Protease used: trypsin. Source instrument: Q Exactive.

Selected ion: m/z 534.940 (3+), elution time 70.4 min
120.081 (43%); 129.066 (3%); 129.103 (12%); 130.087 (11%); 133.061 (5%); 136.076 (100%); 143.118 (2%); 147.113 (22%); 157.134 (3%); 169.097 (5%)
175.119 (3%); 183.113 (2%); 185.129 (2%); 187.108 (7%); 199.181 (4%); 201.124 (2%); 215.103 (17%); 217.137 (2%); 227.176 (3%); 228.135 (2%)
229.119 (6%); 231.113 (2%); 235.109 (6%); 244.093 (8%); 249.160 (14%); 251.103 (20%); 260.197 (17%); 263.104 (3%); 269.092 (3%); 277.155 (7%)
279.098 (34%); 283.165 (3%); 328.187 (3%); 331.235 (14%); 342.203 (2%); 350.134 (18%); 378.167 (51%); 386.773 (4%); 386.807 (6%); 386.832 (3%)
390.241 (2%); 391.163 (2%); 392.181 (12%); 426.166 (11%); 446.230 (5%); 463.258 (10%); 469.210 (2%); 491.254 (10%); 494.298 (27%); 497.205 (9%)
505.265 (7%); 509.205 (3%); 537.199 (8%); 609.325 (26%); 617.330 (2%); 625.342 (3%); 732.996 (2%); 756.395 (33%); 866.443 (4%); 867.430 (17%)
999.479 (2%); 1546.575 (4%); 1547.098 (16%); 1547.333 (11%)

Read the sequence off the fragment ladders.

The precursor sits at m/z 534.940 with charge 3+, so the neutral mass is 1601.798 Da.

y-ion ladder, read starting at the C-terminus, from H2O plus a proton (19.018):
y1 147.113: +128.095 = K
y2 260.197: +113.084 = L/I
y3 331.235: +71.038 = A
y4 494.298: +163.063 = Y
y5 609.325: +115.027 = D
y6 756.395: +147.070 = F
y8 999.479: +243.084 = perhaps D + Q, or E + N, or G + W (order unknown)
Beyond the last y ion, up to the whole peptide (MH+): 603.33 = a stretch of undetermined residues

b ladder as read from the N-terminus, with a proton (1.007) as the base:
b2 215.103: +214.096 = perhaps D + V (order unknown)
b3 378.167: +163.064 = Y
b4 491.254: +113.087 = L/I

From b 491.254, y 999.479 and the neutral mass: 113.08 = L/I

These singly charged ions give only part of the sequence: {214.096}YLL{243.084}FDYALK. I and L are not distinguished.

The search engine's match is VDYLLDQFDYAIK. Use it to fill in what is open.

214.096 Da is VD, whose residues add up to 214.095.
243.084 Da is DQ, whose residues add up to 243.086.
Calculated mass 1601.798 Da; observed 1601.798 Da.

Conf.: high
Interpreted peaks:
147.113: y1
260.197: y2
331.235: y3
494.298: y4
609.325: y5
756.395: y6
999.479: y8
215.103: b2
378.167: b3
491.254: b4
129.103: y1-H2O
130.087: y1-NH3
866.443: y7-H2O
867.430: y7-NH3
187.108: a2
463.258: a4
157.134: int. AI-CO
185.129: int. AI
199.181: int. LL-CO
201.124: int. LD-CO
227.176: int. LL
229.119: int. LD
235.109: int. YA
244.093: int. DQ
249.160: int. YL-CO
251.103: int. DY-CO
263.104: int. FD
277.155: int. YL
279.098: int. DY
342.203: int. LLD
350.134: int. DYA
390.241: int. YLL
391.163: int. DQF
392.181: int. DYL
426.166: int. FDY
497.205: int. FDYA
505.265: int. DYLL
120.081: imm F
136.076: imm Y